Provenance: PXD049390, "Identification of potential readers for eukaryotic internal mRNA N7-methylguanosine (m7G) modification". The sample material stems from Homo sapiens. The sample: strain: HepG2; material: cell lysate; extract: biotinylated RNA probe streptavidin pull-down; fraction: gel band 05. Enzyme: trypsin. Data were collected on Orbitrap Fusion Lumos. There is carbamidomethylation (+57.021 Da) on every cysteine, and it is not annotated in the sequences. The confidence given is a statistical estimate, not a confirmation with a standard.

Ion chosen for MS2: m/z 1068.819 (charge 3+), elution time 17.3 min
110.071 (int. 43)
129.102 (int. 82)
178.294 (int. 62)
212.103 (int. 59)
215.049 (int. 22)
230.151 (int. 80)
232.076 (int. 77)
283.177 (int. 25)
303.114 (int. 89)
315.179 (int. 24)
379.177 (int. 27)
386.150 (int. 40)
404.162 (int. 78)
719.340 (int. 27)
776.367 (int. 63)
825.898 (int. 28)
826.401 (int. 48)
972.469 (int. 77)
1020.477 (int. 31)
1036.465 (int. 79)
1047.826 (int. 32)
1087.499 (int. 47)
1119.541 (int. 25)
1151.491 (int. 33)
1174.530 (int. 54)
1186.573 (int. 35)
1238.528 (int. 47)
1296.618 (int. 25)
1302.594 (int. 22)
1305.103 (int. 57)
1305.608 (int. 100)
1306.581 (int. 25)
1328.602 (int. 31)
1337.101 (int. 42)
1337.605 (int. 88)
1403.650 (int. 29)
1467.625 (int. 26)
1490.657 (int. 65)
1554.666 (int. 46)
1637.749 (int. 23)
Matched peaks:
  379.177 y3+
  1036.465 y9+
  1151.491 y10+
  1238.528 y11+
  1467.625 y13+
  1554.666 y14+
  1337.101 y24++
  232.076 b2+
  303.114 b3+
  404.162 b4+
  1087.499 b10+
  1186.573 b11+
  719.340 b13++
  776.367 b14++
  825.898 b15++
  315.179 y3-CH4SO+
  972.469 y9-CH4SO+
  1174.530 y11-CH4SO+
  1490.657 y14-CH4SO+
  1305.103 y24-CH4SO++
  1328.602 y24-NH3++
  386.150 b4-H2O+
  1305.608 b12-H2O+
  230.151 int TK
  110.071 imm(H)
  826.401 b15++ M+1
  1337.605 y24++ M+1
Candidate: ACATKPEELSVHNNVSTQSN(deam)GSQQAWGM(ox)R
ID confidence: 98%
Calculated mass: 3203.4360 Da; Matched intensity: 76%; Bond coverage: 14 of 28; Source protein: Band 4.1-like protein 5 (EPB41L5, Q9HCM4); Species: Homo sapiens; Neutral mass: 3203.435 Da; Residues whose order the peaks leave open: A1-C2, P6-S10, H12-N13, T17-Q18, G21-W26, G27-R29